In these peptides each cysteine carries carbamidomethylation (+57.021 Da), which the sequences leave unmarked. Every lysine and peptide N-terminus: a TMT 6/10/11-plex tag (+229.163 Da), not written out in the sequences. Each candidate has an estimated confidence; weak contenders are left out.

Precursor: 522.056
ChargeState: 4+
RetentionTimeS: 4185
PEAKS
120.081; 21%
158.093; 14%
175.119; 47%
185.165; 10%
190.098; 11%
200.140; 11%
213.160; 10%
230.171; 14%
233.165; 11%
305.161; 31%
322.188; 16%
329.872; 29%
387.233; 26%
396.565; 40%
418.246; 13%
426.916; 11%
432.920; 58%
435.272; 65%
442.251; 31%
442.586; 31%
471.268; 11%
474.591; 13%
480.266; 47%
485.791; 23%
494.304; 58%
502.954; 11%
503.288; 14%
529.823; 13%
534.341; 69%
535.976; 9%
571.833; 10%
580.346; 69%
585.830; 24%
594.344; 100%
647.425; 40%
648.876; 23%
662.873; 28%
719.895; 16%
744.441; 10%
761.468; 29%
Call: KREDAEHNLVLFR
Probability: 99%
Mods: only the fixed ones
Molecular formula: C87[13C]8H155N25[15N]2O25
Monoisotopic mass: 2084.1897 Da
Share of listed intensity explained: 74%
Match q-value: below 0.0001
Protein match: Peripherin (Prph, P15331)
Residues: 193-205
Stretches of unproven order: K1-D4
Identified fragments: 120.08 = F immonium, 158.09 = y1-NH3, 175.12 = y1, 185.17 = int. LV-CO, 213.16 = int. LV, 230.17 = tag ion, 305.16 = y2-NH3, 322.19 = y2, 329.87 = b4+++, 396.57 = b6+++, 418.25 = y3-NH3, 435.27 = y3, 442.25 = b7+++, 442.59 = b7+++ isotope, 480.27 = b8+++, 485.79 = b4-NH3++, 494.30 = b4++, 529.82 = b5++, 534.34 = y4, 585.83 = b6-NH3++, 594.34 = b6++, 647.43 = y5, 662.87 = b7++, 719.90 = b8++, 744.44 = y6-NH3, 761.47 = y6

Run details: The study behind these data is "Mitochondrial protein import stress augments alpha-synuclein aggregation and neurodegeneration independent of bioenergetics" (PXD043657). Species: Mus musculus. Sample conditions: material: spinal cord, Triton X-100 insoluble fraction; extract: 0.5% Triton X-100 insoluble fraction. Enzyme: trypsin. Run on Orbitrap Fusion Lumos.